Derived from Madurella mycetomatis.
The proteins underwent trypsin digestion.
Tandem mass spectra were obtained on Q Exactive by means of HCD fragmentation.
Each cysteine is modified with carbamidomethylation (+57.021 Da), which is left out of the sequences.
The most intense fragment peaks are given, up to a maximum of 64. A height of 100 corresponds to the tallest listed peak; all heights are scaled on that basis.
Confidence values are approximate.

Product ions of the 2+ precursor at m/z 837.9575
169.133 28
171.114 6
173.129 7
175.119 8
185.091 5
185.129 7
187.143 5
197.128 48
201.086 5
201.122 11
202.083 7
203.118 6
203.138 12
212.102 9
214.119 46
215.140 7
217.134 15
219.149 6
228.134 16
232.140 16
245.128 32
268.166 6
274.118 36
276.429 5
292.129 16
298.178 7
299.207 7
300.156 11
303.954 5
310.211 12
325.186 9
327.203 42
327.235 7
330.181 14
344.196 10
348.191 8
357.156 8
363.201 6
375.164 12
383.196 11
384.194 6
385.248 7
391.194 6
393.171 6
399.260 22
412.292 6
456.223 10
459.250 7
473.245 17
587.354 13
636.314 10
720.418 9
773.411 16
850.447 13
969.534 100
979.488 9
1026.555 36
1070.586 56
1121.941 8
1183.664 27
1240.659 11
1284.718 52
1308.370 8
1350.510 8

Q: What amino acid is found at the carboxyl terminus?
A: Arginine, symbol R.

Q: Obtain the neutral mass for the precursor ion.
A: By the relation M = (m/z − 1.00728) × 2, M is 1673.900 Da.

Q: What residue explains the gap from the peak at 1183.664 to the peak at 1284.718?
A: Observed difference: 101.054. Matching residue: threonine (T). Residue mass: 101.048.

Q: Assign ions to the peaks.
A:
y_1+ +R: 175.119
y_2+ +G: 232.140
y_5+ +LLE: 587.354
y_7+ +GE: 773.411
y_9+ +PV: 969.534
y_10+ +T: 1070.586
y_11+ +I: 1183.664
y_12+ +T: 1284.718
b_3+ +GSF: 292.129
b_4+ +V: 391.194
b_3-H2O+: 274.118
a_4+: 363.201
internal TPV: 298.178
internal GEL: 300.156
internal FVT-H2O: 330.181
internal FVT: 348.191

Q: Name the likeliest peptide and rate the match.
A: GSFVTITPVGELLEGR (prob. 99%)

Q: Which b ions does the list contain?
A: b3 and b4.

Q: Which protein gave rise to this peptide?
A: Pantoate--beta-alanine ligase (MMYC01_208066, A0A175VUB2), residues 144 to 159.